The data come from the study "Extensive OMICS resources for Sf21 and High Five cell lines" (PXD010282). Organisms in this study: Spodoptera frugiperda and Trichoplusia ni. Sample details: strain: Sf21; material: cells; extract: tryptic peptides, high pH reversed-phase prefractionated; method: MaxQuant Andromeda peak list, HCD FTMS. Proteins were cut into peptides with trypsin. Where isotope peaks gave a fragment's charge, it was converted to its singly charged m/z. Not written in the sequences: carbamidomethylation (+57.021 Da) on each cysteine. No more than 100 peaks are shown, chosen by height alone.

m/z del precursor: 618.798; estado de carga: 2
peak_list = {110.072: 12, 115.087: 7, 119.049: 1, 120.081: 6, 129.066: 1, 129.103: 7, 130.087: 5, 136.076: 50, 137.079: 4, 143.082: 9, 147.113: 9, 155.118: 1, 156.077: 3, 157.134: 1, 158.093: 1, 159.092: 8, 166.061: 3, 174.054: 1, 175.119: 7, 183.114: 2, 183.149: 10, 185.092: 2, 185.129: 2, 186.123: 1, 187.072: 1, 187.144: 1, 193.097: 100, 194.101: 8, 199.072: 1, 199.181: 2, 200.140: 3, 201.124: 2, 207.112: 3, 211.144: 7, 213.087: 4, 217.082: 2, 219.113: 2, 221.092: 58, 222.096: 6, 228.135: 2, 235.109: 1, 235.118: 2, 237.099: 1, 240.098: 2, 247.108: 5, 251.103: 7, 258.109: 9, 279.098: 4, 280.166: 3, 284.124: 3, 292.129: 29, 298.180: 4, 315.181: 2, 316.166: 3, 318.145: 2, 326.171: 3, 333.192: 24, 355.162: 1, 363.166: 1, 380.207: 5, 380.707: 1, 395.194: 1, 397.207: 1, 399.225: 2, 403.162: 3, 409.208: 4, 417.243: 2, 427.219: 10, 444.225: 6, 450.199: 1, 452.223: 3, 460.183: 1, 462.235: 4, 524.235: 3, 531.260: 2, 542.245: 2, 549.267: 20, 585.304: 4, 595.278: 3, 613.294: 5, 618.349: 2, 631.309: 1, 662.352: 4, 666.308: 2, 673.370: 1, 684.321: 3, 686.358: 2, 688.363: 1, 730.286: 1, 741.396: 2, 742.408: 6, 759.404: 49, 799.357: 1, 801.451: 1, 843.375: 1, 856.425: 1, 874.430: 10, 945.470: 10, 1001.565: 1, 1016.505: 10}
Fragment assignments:
147.11 y1 +K
333.19 y2 +W
462.24 y3 +E
549.27 y4 +S
662.35 y5 +I
759.40 y6 +P
380.21 y6^2
874.43 y7 +D
945.47 y8 +A
1016.51 y9 +A
221.09 b2 +GY
292.13 b3 +A
363.17 b4 +A
129.10 y1-18
130.09 y1-17
315.18 y2-18
316.17 y2-17
444.23 y3-18
531.26 y4-18
741.40 y6-18
856.43 y7-18
460.18 b5-18
193.10 a2
115.09 int. AA-28
143.08 int. AA
183.11 int. IS-18
183.15 int. PI-28
185.09 int. DP-28
187.07 int. AD
199.07 int. SE-18
201.12 int. IS
207.11 int. YA-28
211.14 int. PI
213.09 int. DP
217.08 int. SE
235.11 int. YA
258.11 int. AAD
284.12 int. ADP
326.17 int. DPI
355.16 int. AADP
397.21 int. ADPI
403.16 int. SEW
427.22 int. PISE
136.08 Imm-Y
159.09 Imm-W
137.08 Imm-Y M+1
194.10 a2 M+1
222.10 b2 M+1
380.71 y6^2 M+1
Matches:
* GYAADPISEWK (99%)
Modified residues: none
Share of listed intensity explained: 80%
Bond coverage: 9 of 10
Species: Spodoptera frugiperda
Measured neutral mass: 1235.581 Da
Stretches of unproven order: G1-Y2